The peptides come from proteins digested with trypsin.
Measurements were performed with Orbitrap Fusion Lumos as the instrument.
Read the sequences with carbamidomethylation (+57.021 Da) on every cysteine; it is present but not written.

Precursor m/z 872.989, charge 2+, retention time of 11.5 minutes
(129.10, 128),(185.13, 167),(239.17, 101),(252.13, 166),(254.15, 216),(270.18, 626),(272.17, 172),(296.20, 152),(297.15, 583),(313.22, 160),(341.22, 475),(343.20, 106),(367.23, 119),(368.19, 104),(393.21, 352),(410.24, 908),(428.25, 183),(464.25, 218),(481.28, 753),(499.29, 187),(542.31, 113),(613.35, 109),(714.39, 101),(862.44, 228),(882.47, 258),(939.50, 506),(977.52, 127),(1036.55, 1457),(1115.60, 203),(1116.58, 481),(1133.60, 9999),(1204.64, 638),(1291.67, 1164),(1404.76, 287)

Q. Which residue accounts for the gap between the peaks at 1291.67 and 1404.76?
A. Difference 113.09, in line with leucine or isoleucine (L/I) (residue mass 113.08).

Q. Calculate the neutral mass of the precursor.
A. A neutral mass of 1743.963 Da follows from (m/z − 1.00728) × 2.

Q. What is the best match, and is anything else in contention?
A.
1) GVLALSAPPGPATAGAAAPR (0.99)

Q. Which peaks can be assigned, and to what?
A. a2 at 129.10, int. LA at 185.13, int. PPG at 252.13, b3 at 270.18, y2 at 272.17, a4 at 313.22, b4 at 341.22, y3 at 343.20, y6 at 542.31, y8 at 714.39, y10 at 882.47, y11 at 939.50, y12 at 1036.55, y13-H2O at 1115.60, y13-NH3 at 1116.58, y13 at 1133.60, y14 at 1204.64, y15 at 1291.67, y16 at 1404.76

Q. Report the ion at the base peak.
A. At m/z 1133.60 the ion is y13, which denotes the last 13 residues (PPGPATAGAAAPR), charge 1+.

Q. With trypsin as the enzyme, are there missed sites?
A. No site was missed.